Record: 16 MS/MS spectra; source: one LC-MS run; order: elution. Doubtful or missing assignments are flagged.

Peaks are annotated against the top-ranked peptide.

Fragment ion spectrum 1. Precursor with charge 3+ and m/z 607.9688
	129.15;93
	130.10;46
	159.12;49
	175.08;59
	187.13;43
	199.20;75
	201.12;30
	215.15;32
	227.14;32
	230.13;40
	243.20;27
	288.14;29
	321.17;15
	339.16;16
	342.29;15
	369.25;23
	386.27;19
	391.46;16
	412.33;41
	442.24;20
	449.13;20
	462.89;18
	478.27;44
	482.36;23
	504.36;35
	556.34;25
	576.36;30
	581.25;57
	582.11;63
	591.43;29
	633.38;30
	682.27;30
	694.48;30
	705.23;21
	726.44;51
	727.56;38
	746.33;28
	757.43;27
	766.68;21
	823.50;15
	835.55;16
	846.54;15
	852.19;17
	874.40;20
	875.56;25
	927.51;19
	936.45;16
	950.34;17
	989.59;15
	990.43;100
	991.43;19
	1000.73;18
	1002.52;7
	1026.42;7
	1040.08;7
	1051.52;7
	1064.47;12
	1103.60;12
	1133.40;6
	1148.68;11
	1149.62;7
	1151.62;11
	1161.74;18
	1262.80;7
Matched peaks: 175.08 -> y1 +R, 386.27 -> y4 +PGG, 726.44 -> y8, 823.50 -> y9 +P, 412.33 -> y9^2, 1064.47 -> y12 +PSG, 1161.74 -> y13 +P, 581.25 -> y13^2, 682.27 -> y15^2 +MA, 746.33 -> y16^2 +Q, 159.12 -> b2 +SA, 230.13 -> b3 +A, 369.25 -> y4-NH3, 442.24 -> b5-NH3, 462.89 -> b10-H2O^2
Putative peptide: SAATQMAPPSGPPATAPGGR, 0.99
Precursor error: +0.4 ppm | Backbone bonds with an ion: 10 of 19

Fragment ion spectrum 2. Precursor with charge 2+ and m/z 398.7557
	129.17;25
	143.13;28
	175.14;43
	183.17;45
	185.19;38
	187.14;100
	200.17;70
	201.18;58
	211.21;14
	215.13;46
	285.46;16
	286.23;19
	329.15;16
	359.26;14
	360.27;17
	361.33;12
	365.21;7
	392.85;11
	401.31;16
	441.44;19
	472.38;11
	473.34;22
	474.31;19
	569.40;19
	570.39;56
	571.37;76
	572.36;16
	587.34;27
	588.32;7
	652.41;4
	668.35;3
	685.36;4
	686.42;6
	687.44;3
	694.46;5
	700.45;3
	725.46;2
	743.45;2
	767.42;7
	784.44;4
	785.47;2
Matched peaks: 175.14 -> y1 +R, 359.26 -> y3 +AL, 472.38 -> y4 +L, 569.40 -> y5 +P, 285.46 -> y5^2, 211.21 -> b2-NH3, 200.17 -> a2
Putative peptide: NLPLALR, 0.60

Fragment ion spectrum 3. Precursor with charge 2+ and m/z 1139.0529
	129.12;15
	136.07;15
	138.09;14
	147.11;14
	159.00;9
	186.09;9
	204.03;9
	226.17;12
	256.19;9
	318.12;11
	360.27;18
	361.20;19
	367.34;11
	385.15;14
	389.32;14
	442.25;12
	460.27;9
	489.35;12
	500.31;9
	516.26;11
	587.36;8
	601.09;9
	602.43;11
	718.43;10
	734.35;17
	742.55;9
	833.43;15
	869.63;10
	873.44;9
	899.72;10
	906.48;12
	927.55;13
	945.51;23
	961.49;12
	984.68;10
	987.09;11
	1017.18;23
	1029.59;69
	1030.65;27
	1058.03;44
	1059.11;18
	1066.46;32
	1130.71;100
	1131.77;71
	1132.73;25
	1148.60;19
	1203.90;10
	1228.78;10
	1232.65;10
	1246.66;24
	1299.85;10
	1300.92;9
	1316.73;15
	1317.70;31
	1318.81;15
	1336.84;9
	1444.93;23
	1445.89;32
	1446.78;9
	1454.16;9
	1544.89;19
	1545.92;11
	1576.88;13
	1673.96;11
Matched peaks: 147.11 -> y1 +K, 360.27 -> y3 +NV, 489.35 -> y4 +E, 602.43 -> y5 +L, 873.44 -> y7 +RD, 1130.71 -> y10 +SGI, 1316.73 -> y12 +AD, 1444.93 -> y13 +Q, 318.12 -> b3 +YGP, 389.32 -> b4 +A, 734.35 -> b7 +SEE, 833.43 -> b8 +V, 961.49 -> b9 +Q, 1066.46 -> b20^2, 129.12 -> y1-H2O, 587.36 -> b6-H2O, 361.20 -> a4, 1131.77 -> y10 13C
Putative peptide: YGPASEEVQADSGIRDLENVK, 0.99
Precursor error: -0.4 ppm | Backbone bonds with an ion: 11 of 20

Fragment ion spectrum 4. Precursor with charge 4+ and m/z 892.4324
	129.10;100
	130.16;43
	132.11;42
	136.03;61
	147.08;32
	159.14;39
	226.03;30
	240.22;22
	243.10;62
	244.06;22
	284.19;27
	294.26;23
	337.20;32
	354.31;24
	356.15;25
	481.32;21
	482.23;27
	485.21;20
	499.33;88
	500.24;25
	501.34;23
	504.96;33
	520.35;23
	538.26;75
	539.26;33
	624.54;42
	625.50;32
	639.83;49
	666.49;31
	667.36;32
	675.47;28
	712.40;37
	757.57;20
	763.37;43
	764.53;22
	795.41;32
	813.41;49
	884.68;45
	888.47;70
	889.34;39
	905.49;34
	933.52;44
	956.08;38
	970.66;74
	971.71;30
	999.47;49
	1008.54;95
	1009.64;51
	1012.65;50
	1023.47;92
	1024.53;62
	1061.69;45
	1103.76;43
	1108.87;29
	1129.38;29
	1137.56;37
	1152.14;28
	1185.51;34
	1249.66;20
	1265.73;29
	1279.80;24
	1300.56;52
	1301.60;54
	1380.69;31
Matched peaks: 147.08 -> y1 +K, 294.26 -> y2 +F, 538.26 -> y4 +PF, 666.49 -> y5 +K, 795.41 -> y6 +E, 1008.54 -> y9 +GGV, 504.96 -> y9^2, 1137.56 -> y10 +E, 1265.73 -> y11 +Q, 1380.69 -> y12 +D, 970.66 -> y16^2, 757.57 -> y19^3 +TKT, 905.49 -> y23^3, 1108.87 -> y28^3, 243.10 -> b2 +NQ, 499.33 -> b4 +KQ, 956.08 -> b16^2, 1012.65 -> b17^2 +L, 129.10 -> y1-H2O, 520.35 -> y4-H2O, 481.32 -> b4-H2O, 482.23 -> b4-NH3, 354.31 -> b3-NH3 or b6-H2O^2, 136.03 -> Imm-Y, 159.14 -> Imm-W, 500.24 -> b4 13C, 539.26 -> y4 13C, 1009.64 -> y9 13C
Putative peptide: NQKQPEEEAENTKTPWLYDQEGGVEKPFFK, 0.99
Precursor error: +0.1 ppm | Backbone bonds with an ion: 16 of 29

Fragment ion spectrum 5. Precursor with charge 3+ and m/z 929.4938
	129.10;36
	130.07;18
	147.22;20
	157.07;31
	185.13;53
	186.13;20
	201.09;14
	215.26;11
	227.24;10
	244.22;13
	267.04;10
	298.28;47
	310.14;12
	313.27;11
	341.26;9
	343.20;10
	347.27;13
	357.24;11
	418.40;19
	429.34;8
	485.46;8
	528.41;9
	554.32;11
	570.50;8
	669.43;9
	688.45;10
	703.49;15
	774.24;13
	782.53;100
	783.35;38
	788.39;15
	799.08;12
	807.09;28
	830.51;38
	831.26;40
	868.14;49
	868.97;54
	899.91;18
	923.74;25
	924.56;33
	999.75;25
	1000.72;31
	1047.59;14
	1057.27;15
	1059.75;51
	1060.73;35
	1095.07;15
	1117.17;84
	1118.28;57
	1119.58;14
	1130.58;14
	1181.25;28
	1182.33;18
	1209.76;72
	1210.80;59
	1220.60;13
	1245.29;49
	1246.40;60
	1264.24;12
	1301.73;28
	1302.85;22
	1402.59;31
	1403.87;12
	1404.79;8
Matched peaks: 147.22 -> y1 +K, 347.27 -> y3 +SL, 418.40 -> y4 +A, 1059.75 -> y20^2, 1117.17 -> y21^2 +D, 1181.25 -> y22^2 +K, 1209.76 -> y23^2 +G, 807.09 -> y23^3, 1245.29 -> y24^2 +A, 830.51 -> y24^3, 1301.73 -> y25^2 +L, 868.14 -> y25^3, 185.13 -> b2 +AL, 298.28 -> b3 +L, 554.32 -> b6 +AGK, 669.43 -> b7 +D, 1000.72 -> b20^2, 1057.27 -> b21^2 +L, 1220.60 -> b24^2 +QQA, 1264.24 -> b25^2 +S, 129.10 -> y1-H2O, 528.41 -> y5-H2O, 799.08 -> y15-H2O^2, 868.97 -> b17-H2O^2, 157.07 -> a2, 341.26 -> a4, 923.74 -> precursor-H2O^3
Putative peptide: ALLAGKDSETGENIRQAASSLQQASLK, 0.90
Precursor error: +0.9 ppm | Backbone bonds with an ion: 12 of 26

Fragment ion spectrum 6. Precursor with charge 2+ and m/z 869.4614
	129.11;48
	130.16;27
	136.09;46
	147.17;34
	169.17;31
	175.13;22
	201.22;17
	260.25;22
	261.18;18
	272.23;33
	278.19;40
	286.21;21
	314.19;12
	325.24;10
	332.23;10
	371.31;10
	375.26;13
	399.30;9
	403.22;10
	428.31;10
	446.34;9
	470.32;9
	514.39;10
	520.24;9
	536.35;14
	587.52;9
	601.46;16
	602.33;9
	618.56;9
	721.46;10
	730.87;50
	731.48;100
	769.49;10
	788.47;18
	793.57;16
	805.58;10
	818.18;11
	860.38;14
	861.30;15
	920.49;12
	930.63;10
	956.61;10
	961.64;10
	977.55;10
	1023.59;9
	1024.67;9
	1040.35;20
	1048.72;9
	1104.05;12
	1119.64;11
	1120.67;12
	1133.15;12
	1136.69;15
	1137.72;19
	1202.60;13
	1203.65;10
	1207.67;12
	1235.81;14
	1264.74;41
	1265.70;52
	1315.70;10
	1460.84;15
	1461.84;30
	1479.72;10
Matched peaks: 147.17 -> y1 +K, 260.25 -> y2 +L, 536.35 -> y4 +LY, 920.49 -> y7 +LRD, 1136.69 -> y9 +SE, 1207.67 -> y10 +A, 1264.74 -> y11 +G, 1460.84 -> y13 +PV, 730.87 -> y13^2, 278.19 -> b2 +YN, 375.26 -> b3 +P, 602.33 -> b6 +VGA, 1202.60 -> b11, 1315.70 -> b12 +L, 129.11 -> y1-H2O, 1119.64 -> y9-NH3, 514.39 -> b5-NH3, 1461.84 -> b13-NH3, 446.34 -> a4, 860.38 -> precursor-H2O^2, 1203.65 -> b11 13C
Putative peptide: YNPVGASELRDLYLK, 0.99
Precursor error: -0.9 ppm | Backbone bonds with an ion: 10 of 14

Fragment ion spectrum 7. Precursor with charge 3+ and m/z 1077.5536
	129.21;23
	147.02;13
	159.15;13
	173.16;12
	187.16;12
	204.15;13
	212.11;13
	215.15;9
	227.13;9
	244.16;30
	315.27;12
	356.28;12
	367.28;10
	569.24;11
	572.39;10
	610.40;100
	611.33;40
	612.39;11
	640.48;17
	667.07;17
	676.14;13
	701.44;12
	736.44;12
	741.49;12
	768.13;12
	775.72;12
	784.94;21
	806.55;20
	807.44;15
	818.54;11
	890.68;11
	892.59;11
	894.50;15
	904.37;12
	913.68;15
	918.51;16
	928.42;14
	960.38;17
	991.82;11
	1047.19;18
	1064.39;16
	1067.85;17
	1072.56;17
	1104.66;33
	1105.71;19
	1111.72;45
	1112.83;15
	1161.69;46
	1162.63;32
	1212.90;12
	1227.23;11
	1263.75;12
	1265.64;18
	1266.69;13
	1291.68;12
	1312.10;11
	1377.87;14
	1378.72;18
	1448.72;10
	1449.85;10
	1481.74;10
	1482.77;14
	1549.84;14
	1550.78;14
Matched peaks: 147.02 -> y1 +K, 244.16 -> y2 +P, 315.27 -> y3 +A, 610.40 -> y6 +PPT, 806.55 -> y8 +PV, 1104.66 -> y11 +PNS, 1161.69 -> y12 +G, 1377.87 -> y14 +SE, 1448.72 -> y15 +A, 1549.84 -> y16 +T, 736.44 -> b8, 894.50 -> b10 +SA, 640.48 -> b14^2, 676.14 -> b15^2 +A, 1481.74 -> b16 +M, 741.49 -> b16^2, 784.94 -> b17^2 +S, 1064.39 -> b23^2, 918.51 -> b20-H2O^2, 129.21 -> b2 or y1-H2O, 611.33 -> y6 13C, 1105.71 -> y11 13C, 1162.63 -> y12 13C, 1449.85 -> y15 13C, 1550.78 -> y16 13C
Putative peptide: GASRPPAVSAGLNTAMSITASEGPNSPVPPTAPK, 0.99
Precursor error: -0.4 ppm | Backbone bonds with an ion: 16 of 33

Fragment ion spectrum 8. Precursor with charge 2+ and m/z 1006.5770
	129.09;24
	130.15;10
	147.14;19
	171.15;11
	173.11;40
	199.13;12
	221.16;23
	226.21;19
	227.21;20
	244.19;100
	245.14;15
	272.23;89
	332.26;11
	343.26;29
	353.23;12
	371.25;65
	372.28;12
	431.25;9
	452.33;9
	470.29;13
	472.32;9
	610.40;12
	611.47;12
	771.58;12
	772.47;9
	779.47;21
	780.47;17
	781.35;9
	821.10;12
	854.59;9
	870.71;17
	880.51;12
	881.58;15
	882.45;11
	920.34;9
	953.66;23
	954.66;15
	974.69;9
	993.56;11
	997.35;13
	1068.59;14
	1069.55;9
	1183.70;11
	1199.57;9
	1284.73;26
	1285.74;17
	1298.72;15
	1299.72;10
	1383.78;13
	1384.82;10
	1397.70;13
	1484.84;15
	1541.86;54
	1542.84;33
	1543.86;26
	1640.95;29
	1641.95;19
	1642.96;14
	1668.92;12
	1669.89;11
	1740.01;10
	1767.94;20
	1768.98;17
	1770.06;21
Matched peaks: 147.14 -> y1 +K, 343.26 -> y3 +VP, 472.32 -> y4 +E, 854.59 -> y7 +RIL, 953.66 -> y8 +V, 1068.59 -> y9 +D, 1183.70 -> y10 +D, 1284.73 -> y11 +T, 1383.78 -> y12 +V, 1484.84 -> y13 +T, 1541.86 -> y14 +G, 771.58 -> y14^2, 1640.95 -> y15 +V, 821.10 -> y15^2, 1740.01 -> y16 +V, 870.71 -> y16^2, 920.34 -> y17^2 +V, 173.11 -> b2 +TA, 272.23 -> b3 +V, 371.25 -> b4 +V, 470.29 -> b5 +V, 1668.92 -> b16, 1767.94 -> b17 +V, 129.09 -> y1-H2O, 226.21 -> y2-H2O, 227.21 -> y2-NH3, 353.23 -> b4-H2O, 452.33 -> b5-H2O, 610.40 -> b7-H2O, 244.19 -> y2 or a3, 997.35 -> precursor-H2O^2, 372.28 -> b4 13C, 954.66 -> y8 13C, 1069.55 -> y9 13C, 1285.74 -> y11 13C, 1384.82 -> y12 13C, 1542.84 -> y14 13C, 1641.95 -> y15 13C, 1669.89 -> b16 13C, 1768.98 -> b17 13C
Putative peptide: TAVVVGTVTDDVRILEVPK selected as M+1, 0.90
Backbone bonds with an ion: 15 of 18

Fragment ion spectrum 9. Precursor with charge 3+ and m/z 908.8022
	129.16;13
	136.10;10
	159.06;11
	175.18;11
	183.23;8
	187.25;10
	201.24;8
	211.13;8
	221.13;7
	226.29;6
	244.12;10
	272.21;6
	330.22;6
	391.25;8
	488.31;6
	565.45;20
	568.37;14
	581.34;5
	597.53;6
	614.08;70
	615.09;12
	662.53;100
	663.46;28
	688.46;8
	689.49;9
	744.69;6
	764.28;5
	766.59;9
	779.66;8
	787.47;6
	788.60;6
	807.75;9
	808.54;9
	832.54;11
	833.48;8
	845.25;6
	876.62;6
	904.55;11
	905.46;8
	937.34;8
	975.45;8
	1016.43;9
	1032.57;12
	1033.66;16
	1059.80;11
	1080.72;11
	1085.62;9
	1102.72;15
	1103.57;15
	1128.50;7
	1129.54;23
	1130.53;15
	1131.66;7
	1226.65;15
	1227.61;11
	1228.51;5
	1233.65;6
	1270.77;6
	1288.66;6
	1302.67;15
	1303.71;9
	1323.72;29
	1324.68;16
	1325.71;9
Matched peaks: 175.18 -> y1 +R, 688.46 -> y8, 904.55 -> y10 +SE, 975.45 -> y11 +A, 488.31 -> y11^2, 1032.57 -> y12 +G, 1129.54 -> y13 +P, 565.45 -> y13^2, 1226.65 -> y14 +P, 614.08 -> y14^2, 1323.72 -> y15 +P, 662.53 -> y15^2, 1102.72 -> b12, 1288.66 -> b14 +EG, 244.12 -> y2-H2O, 1080.72 -> y24-H2O^2, 1085.62 -> b12-NH3, 1270.77 -> b14-H2O, 905.46 -> y10 13C, 1130.53 -> y13 13C, 1227.61 -> y14 13C, 1324.68 -> y15 13C
Putative peptide: FGAVATVNLATGEGLPPPGASEGALGAGSR, 0.90
Precursor error: -1.1 ppm | Backbone bonds with an ion: 10 of 29

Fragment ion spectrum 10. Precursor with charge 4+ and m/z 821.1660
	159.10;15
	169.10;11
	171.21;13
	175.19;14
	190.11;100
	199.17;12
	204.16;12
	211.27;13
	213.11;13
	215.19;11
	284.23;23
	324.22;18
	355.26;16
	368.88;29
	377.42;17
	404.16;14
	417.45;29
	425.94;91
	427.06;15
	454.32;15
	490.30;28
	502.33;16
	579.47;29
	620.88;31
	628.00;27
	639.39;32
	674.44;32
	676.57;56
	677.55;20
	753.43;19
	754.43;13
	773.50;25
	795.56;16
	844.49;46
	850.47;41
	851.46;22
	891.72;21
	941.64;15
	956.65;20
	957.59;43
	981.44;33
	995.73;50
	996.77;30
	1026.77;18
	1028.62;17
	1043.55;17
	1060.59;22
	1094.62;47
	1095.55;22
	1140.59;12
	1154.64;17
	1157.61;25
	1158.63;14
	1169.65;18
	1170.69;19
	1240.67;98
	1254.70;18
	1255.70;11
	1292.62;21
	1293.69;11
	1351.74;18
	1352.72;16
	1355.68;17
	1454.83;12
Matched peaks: 175.19 -> y1 +R, 753.43 -> y6, 377.42 -> y6^2, 850.47 -> y7 +P, 425.94 -> y7^2, 1060.59 -> y9 +PL, 1157.61 -> y10 +P, 579.47 -> y10^2, 1254.70 -> y11 +P, 628.00 -> y11^2, 1351.74 -> y12 +P, 676.57 -> y12^2, 995.73 -> y18^2, 981.44 -> b10, 1292.62 -> b13 +LPT, 1043.55 -> y9-NH3, 1140.59 -> y10-NH3, 204.16 -> a3, 1094.62 -> y20^2 or b11, 159.10 -> Imm-W, 851.46 -> y7 13C, 1158.63 -> y10 13C, 1255.70 -> y11 13C, 1293.69 -> b13 13C, 1352.72 -> y12 13C
Putative peptide: GSSIHSGPEELPTPPEPAFPPPPLPPWASHR, 0.90
Precursor error: +1.3 ppm | Backbone bonds with an ion: 9 of 30

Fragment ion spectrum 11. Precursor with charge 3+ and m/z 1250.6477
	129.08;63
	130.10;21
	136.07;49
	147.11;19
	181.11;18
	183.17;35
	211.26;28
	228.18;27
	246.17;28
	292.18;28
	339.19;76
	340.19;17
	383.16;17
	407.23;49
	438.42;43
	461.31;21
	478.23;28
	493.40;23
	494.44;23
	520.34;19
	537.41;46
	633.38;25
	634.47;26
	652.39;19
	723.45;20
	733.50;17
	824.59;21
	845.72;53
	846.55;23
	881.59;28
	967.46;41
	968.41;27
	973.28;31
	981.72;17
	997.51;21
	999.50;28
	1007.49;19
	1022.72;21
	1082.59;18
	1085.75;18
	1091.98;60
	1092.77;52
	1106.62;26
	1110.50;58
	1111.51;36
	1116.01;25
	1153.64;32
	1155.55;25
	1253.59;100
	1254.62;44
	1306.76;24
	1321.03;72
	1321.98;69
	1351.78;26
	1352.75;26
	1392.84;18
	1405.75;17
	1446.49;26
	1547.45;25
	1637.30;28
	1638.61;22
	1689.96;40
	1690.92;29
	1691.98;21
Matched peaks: 147.11 -> y1 +K, 246.17 -> y2 +V, 537.41 -> y4 +QY, 652.39 -> y5 +D, 967.46 -> y8 +PMS, 1155.55 -> y10 +GM, 1351.78 -> y12 +VP, 1689.96 -> y15 +PLK, 845.72 -> y15^2, 1321.03 -> y24^2, 1007.49 -> y27^3 +EHI, 1637.30 -> y30^2 +PGV, 1091.98 -> y30^3, 1153.64 -> y32^3 +DA, 292.18 -> b2 +YQ, 407.23 -> b3 +D, 478.23 -> b4 +A, 997.51 -> b9, 1110.50 -> b10 +I, 1306.76 -> b12 +PV, 1405.75 -> b13 +V, 881.59 -> b16^2 +QID, 981.72 -> b18^2 +LS, 129.08 -> y1-H2O, 228.18 -> y2-H2O, 520.34 -> y4-NH3, 1082.59 -> a10, 136.07 -> Imm-Y, 968.41 -> y8 13C, 1111.51 -> b10 13C, 1352.75 -> y12 13C, 1690.92 -> y15 13C
Putative peptide: YQDAPGVEHIPVVQIDLSVPLKVPGMPMSDQYVK, 0.98
Precursor error: +0.1 ppm | Backbone bonds with an ion: 18 of 33

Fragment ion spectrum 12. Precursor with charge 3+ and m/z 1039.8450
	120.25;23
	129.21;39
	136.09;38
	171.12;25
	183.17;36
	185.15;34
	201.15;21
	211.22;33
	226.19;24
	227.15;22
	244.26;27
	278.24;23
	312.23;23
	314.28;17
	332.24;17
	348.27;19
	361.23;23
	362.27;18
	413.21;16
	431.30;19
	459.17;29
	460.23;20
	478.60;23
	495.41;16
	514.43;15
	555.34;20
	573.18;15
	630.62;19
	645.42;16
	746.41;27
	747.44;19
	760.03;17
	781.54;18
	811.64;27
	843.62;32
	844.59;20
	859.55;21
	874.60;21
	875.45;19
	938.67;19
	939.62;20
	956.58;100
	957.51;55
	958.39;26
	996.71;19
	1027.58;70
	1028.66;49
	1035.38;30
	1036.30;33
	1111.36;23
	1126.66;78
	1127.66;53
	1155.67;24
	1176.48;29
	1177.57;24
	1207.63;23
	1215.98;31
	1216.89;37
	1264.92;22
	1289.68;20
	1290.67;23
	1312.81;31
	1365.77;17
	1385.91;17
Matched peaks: 746.41 -> y6, 859.55 -> y7 +L, 956.58 -> y8 +P, 1027.58 -> y9 +A, 514.43 -> y9^2, 1126.66 -> y10 +V, 1176.48 -> b10, 1289.68 -> b11 +L, 781.54 -> b14^2 +SGQ, 874.60 -> b16^2 +AD, 996.71 -> b18^2 +MI, 645.42 -> y5 or b11^2, 957.51 -> y8 13C, 1028.66 -> y9 13C, 1127.66 -> y10 13C, 1177.57 -> b10 13C
Putative peptide: KEWNGMMGELLSGQADMIVAPLTINNER, 0.90
Precursor error: +1.2 ppm | Backbone bonds with an ion: 9 of 27

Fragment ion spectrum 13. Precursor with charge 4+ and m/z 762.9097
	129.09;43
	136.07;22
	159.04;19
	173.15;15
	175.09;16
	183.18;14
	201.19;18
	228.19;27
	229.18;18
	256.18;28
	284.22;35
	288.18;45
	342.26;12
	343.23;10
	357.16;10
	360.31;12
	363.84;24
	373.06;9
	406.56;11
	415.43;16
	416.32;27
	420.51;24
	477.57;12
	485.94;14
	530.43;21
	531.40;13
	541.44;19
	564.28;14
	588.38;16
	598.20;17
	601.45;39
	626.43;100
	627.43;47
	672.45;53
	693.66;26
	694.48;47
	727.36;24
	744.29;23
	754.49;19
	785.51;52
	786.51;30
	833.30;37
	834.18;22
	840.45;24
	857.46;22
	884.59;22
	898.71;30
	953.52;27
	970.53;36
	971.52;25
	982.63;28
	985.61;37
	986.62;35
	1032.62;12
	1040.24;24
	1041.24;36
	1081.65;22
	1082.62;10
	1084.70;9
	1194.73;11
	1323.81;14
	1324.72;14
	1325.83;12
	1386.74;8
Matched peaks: 175.09 -> y1 +R, 416.32 -> y4 +PSG, 626.43 -> y6 +PL, 754.49 -> y7 +K, 982.63 -> y9 +DL, 1081.65 -> y10 +V, 541.44 -> y10^2, 1194.73 -> y11 +L, 598.20 -> y11^2, 1323.81 -> y12 +E, 833.30 -> y15^2 +NNI, 898.71 -> y16^2 +M, 1040.24 -> y18^2 +PW, 744.29 -> b6, 373.06 -> b6^2, 857.46 -> b7 +L, 970.53 -> b8 +L, 485.94 -> b8^2, 183.18 -> b2-NH3, 564.28 -> b5-NH3, 727.36 -> b6-NH3, 840.45 -> b7-NH3, 953.52 -> b8-NH3, 136.07 -> Imm-Y, 159.04 -> Imm-W, 627.43 -> y6 13C, 971.52 -> b8 13C, 1082.62 -> y10 13C, 1324.72 -> y12 13C
Putative peptide: QAMLHYLLPWMNNIELVDLKPLPSGR, 0.99
Precursor error: +0.3 ppm | Backbone bonds with an ion: 13 of 25

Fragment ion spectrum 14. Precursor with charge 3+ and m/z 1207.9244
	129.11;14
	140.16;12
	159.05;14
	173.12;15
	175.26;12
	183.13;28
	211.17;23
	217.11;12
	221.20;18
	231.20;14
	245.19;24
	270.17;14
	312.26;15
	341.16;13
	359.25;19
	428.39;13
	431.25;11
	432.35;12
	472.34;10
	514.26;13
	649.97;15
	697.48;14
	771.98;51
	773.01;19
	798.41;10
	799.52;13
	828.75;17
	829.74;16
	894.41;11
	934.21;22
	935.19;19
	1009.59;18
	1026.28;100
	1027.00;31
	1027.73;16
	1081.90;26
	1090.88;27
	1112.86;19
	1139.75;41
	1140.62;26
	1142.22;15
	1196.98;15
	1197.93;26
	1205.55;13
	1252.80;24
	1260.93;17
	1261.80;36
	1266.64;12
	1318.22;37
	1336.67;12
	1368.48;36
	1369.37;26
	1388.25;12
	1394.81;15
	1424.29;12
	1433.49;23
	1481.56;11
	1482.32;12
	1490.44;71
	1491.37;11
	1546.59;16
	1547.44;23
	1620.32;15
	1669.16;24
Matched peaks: 175.26 -> y1 +R, 359.25 -> y5^2, 649.97 -> y10^2, 771.98 -> y12^2 +PF, 934.21 -> y15^2 +PIN, 1026.28 -> y17^2 +PS, 1139.75 -> y19^2 +VQ, 1260.93 -> y21^2 +QD, 1368.48 -> y23^2 +TL, 1546.59 -> y26^2 +LNE, 1112.86 -> y28^3 +PF, 173.12 -> b2 +AT, 270.17 -> b3-NH3, 514.26 -> b5-NH3, 1196.98 -> y20^2 or b22-H2O^2
Putative peptide: ATNPFLNETLQDVQPSPINPFSAFFEEQERR, 0.99
Precursor error: -0.6 ppm | Backbone bonds with an ion: 12 of 30

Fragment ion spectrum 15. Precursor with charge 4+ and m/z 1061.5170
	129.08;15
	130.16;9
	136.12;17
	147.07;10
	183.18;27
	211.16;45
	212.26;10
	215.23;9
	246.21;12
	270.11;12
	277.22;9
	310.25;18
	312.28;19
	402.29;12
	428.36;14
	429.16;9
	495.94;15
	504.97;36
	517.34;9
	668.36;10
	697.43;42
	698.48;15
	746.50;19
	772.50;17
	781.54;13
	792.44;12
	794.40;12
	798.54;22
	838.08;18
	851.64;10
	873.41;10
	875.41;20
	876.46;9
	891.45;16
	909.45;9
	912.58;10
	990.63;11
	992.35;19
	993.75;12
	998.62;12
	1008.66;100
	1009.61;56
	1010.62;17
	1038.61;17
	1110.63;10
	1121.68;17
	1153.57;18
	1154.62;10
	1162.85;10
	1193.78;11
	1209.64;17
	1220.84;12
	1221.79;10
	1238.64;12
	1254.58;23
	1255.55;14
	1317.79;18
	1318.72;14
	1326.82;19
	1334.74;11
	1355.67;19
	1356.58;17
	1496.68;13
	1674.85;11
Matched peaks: 147.07 -> y1 +K, 246.21 -> y2 +V, 402.29 -> y4 +GV, 517.34 -> y5 +D, 746.50 -> y7 +TQ, 875.41 -> y8 +E, 1038.61 -> y9 +Y, 1153.57 -> y10 +D, 1254.58 -> y11 +T, 1355.67 -> y12 +T, 697.43 -> b7, 1110.63 -> b11, 1209.64 -> b12 +V, 794.40 -> b15^2 +TYN, 1193.78 -> b23^2, 183.18 -> b2-NH3, 136.12 -> Imm-Y, 698.48 -> b7 13C, 876.46 -> y8 13C, 1154.62 -> y10 13C, 1255.55 -> y11 13C, 1356.58 -> y12 13C
Putative peptide: AKDPDIGENGLVTYNIVDGDGIELFEITTDYETQDGVVK, 0.90
Precursor error: +0.2 ppm | Backbone bonds with an ion: 15 of 38

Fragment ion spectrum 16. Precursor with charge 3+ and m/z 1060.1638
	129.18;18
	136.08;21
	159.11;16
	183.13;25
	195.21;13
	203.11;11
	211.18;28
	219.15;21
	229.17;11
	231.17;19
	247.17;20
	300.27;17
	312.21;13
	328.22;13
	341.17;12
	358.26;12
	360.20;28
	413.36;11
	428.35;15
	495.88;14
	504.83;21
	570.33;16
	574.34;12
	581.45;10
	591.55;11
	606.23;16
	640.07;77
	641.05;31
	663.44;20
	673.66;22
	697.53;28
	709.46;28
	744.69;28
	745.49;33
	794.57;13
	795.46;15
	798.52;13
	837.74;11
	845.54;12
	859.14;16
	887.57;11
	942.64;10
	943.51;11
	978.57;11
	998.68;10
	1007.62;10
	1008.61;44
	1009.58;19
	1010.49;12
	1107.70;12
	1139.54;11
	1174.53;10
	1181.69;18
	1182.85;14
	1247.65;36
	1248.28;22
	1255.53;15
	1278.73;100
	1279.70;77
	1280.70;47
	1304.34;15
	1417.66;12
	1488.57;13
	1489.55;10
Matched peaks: 606.23 -> y6, 360.20 -> y7^2 +L, 1181.69 -> y11, 591.55 -> y11^2, 1278.73 -> y12 +P, 640.07 -> y12^2, 1417.66 -> b14, 709.46 -> b14^2, 1488.57 -> b15 +A, 744.69 -> b15^2, 794.57 -> b16^2 +V, 859.14 -> b17^2 +E, 129.18 -> y1-H2O, 358.26 -> b3-H2O, 136.08 -> Imm-Y, 1182.85 -> y11 13C, 1279.70 -> y12 13C, 1489.55 -> b15 13C
Putative peptide: YDPDSGHDSGAEDAAVEALPPFAFLTIGMGK, 0.90
Precursor error: +3.0 ppm | Backbone bonds with an ion: 8 of 30

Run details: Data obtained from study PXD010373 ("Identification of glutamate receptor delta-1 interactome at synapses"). The sample is from Mus musculus. Synaptic membranes from P15 brains; IP with anti-GluD1 or rabbit IgG cross-linked to protein G magnetic beads; on-bead trypsin/LysC digestion, C18 StageTip; nanoLC C18 50 cm, 100 min gradient; Orbitrap Fusion, HCD, ion trap MS/MS. The peptides come from proteins digested with trypsin. Acquisition details: instrument Orbitrap Fusion Lumos, fragmentation HCD. Fragment masses are of low resolution, good to about 0.5 m/z.